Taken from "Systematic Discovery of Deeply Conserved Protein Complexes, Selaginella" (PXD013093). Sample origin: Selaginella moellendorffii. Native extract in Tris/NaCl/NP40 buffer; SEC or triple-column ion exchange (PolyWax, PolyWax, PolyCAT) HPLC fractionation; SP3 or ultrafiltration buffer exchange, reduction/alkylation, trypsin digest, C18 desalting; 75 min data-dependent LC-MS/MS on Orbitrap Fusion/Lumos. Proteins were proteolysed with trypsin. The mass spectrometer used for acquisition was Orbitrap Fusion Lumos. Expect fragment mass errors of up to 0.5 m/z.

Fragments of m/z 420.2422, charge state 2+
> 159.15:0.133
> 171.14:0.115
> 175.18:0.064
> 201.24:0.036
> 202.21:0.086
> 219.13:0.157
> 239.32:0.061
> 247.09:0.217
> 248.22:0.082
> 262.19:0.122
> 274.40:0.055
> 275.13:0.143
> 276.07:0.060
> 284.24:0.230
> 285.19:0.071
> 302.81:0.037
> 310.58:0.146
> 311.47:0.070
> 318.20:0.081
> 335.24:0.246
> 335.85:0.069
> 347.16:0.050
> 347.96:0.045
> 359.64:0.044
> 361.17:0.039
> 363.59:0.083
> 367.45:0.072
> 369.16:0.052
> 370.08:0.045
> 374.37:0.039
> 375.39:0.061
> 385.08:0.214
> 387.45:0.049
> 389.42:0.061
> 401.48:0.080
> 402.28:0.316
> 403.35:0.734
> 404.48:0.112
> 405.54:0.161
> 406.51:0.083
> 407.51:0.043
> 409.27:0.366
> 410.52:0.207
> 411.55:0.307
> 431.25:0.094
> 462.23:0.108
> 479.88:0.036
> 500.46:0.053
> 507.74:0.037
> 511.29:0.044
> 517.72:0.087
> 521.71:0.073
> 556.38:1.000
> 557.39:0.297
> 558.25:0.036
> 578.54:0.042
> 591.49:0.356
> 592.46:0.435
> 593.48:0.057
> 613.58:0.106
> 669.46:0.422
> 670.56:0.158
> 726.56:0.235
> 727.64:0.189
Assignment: LGLFFSR
Reliability: 0.99
Chemical formula: C41H62N10O9 | Calculated mass: 838.4701 Da | Mass error: -0.3 ppm | Share of listed intensity explained: 39% | Bonds covered: 6 of 6 | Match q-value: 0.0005 | Observed mass: 838.470 Da
Fragment ions:
ion	m/z
b2	171.14
y1	175.18
y2	262.19
b3	284.24
y5 2+	335.24
y3	409.27
precursor-H2O 2+	411.55
b4	431.25
y4	556.38
y4 13C	557.39
y5	669.46
y5 13C	670.56
y6	726.56